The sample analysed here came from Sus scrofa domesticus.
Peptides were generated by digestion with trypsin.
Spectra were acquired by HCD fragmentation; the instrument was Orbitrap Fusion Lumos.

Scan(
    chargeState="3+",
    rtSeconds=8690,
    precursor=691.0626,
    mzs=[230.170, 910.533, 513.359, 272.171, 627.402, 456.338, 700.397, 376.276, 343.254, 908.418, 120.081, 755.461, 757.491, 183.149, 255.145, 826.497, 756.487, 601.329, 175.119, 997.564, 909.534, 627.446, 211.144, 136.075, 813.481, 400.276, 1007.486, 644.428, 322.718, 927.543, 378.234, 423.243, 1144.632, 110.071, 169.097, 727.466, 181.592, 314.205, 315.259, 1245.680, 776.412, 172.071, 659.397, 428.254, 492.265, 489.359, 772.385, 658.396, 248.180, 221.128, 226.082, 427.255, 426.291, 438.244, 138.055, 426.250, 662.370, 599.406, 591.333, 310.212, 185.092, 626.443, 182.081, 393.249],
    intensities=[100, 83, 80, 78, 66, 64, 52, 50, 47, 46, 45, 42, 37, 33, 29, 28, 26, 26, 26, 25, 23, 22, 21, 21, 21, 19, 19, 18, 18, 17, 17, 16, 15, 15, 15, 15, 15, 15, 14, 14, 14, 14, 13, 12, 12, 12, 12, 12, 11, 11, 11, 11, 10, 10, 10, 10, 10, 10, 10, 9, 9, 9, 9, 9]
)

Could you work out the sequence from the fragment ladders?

Precursor at m/z 691.0626 and 3+, hence neutral mass 2070.166 Da.

y ions, from the C-terminus, starting at water plus a proton (19.018):
y1 175.119: +156.101 = R
y2 272.171: +97.052 = P
y(n) 601.329: +329.158 = an open gap
y(n) 700.397: +99.068 = V
y(n) 813.481: +113.084 = L/I
y(n) 910.533: +97.052 = P
y(n) 997.564: +87.031 = S
y(n) 1144.632: +147.068 = F
y(n) 1245.680: +101.048 = T
From the last y ion to the intact peptide (MH+): 825.49 = an open gap

The b-ion series, read from the N-terminus, with a start of 1.007 (one proton):
b1 343.254: +342.247 = L/I with the terminal +229.16
b2 456.338: +113.084 = L/I
b3 513.359: +57.021 = G
b4 627.402: +114.043 = N
b5 755.461: +128.059 = Q
b6 826.497: +71.036 = A
b7 927.543: +101.046 = T

Combined: [+229.1629]-LLGNQATFSPLV<gap 329.158>PR. These steps give only the mass of each gap. L = Leu or Ile.

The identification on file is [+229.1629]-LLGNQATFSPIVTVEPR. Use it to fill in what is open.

Gap 329.158 -> TVE (329.159)
The whole peptide comes to 2070.168 Da, against 2070.166 measured.

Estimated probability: 99%
Peak labels:
- 230.17: whole tag
- 910.53: y8
- 513.36: b3
- 272.17: y2
- 627.40: b4
- 456.34: b2
- 700.40: y6
- 343.25: b1
- 120.08: imm. F
- 755.46: b5
- 183.15: int. PI-CO
- 255.15: y2-NH3
- 826.50: b6
- 601.33: y5
- 175.12: y1
- 997.56: y9
- 909.53: b7-H2O
- 211.14: int. PI
- 813.48: y7
- 927.54: b7
- 1144.63: y10
- 727.47: a5
- 314.21: int. IVT
- 315.26: a1
- 1245.68: y11
- 172.07: int. GN
- 599.41: a4
- 310.21: int. PIV
- 185.09: int. SP